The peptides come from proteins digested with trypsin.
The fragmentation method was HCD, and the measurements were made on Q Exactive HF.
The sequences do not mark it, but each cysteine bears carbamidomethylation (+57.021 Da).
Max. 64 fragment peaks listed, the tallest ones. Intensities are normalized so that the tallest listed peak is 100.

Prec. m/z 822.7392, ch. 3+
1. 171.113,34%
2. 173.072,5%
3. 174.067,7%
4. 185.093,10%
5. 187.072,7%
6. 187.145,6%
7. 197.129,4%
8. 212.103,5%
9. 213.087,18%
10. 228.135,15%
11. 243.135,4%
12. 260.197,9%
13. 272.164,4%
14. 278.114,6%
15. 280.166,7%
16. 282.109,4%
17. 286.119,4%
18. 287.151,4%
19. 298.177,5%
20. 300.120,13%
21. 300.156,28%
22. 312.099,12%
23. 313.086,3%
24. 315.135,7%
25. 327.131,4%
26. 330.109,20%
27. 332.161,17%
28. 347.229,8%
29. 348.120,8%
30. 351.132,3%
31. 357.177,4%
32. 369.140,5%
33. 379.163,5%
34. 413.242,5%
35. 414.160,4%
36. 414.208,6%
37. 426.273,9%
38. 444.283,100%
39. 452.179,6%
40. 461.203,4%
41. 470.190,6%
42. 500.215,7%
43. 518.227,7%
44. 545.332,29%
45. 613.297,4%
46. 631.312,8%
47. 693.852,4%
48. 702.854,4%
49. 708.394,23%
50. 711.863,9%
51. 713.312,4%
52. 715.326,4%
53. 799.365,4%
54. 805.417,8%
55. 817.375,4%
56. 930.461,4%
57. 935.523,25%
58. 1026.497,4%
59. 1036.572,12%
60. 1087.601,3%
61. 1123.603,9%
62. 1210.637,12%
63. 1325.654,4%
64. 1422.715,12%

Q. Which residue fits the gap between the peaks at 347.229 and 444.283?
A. Peak-to-peak difference 97.054; matches proline (P), residue mass 97.053.

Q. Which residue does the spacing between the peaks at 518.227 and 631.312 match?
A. The gap amounts to 113.085; the matching residue is leucine or isoleucine (L/I) at residue mass 113.084.

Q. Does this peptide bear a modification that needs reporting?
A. Yes, this peptide has dioxidation on W4.

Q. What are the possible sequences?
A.
#1 GLEW(+31.99)IGEINPDSSTINYTPSLK, highly likely, 90%

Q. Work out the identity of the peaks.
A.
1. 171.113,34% [b2]
2. 173.072,5% [?]
3. 174.067,7% [?]
4. 185.093,10% [internal PS]
5. 187.072,7% [internal GE]
6. 187.145,6% [?]
7. 197.129,4% [?]
8. 212.103,5% [internal NP]
9. 213.087,18% [internal PD]
10. 228.135,15% [internal IN]
11. 243.135,4% [internal LE]
12. 260.197,9% [y2]
13. 272.164,4% [a3]
14. 278.114,6% [internal NY]
15. 280.166,7% [internal PSL-H2O]
16. 282.109,4% [internal PDS-H2O]
17. 286.119,4% [?]
18. 287.151,4% [?]
19. 298.177,5% [internal PSL]
20. 300.120,13% [internal PDS]
21. 300.156,28% [b3]
22. 312.099,12% [?]
23. 313.086,3% [?]
24. 315.135,7% [?]
25. 327.131,4% [internal NPD]
26. 330.109,20% [internal EW(+31.99)-H2O]
27. 332.161,17% [internal W(+31.99)I]
28. 347.229,8% [y3]
29. 348.120,8% [internal EW(+31.99)]
30. 351.132,3% [?]
31. 357.177,4% [internal EIN]
32. 369.140,5% [?]
33. 379.163,5% [internal NYT]
34. 413.242,5% [internal IGEI]
35. 414.160,4% [internal NPDS]
36. 414.208,6% [?]
37. 426.273,9% [y4-H2O]
38. 444.283,100% [y4]
39. 452.179,6% [?]
40. 461.203,4% [internal LEW(+31.99)]
41. 470.190,6% [?]
42. 500.215,7% [b4-H2O]
43. 518.227,7% [b4]
44. 545.332,29% [y5]
45. 613.297,4% [b5-H2O]
46. 631.312,8% [b5]
47. 693.852,4% [?]
48. 702.854,4% [y13-H2O++]
49. 708.394,23% [y6]
50. 711.863,9% [y13++]
51. 713.312,4% [?]
52. 715.326,4% [?]
53. 799.365,4% [b7-H2O]
54. 805.417,8% [y7-NH3]
55. 817.375,4% [b7]
56. 930.461,4% [b8]
57. 935.523,25% [y8]
58. 1026.497,4% [b9-H2O]
59. 1036.572,12% [y9]
60. 1087.601,3% [?]
61. 1123.603,9% [y10]
62. 1210.637,12% [y11]
63. 1325.654,4% [y12]
64. 1422.715,12% [y13]

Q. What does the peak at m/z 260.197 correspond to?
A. The signal at m/z 260.197 is annotated y2: the last 2 residues (LK), charge 1+.

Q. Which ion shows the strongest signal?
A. The ion at m/z 444.283 is y4, corresponding to the last 4 residues (PSLK), charge 1+.

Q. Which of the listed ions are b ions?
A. b2, b3, b4, b5, b7 and b8.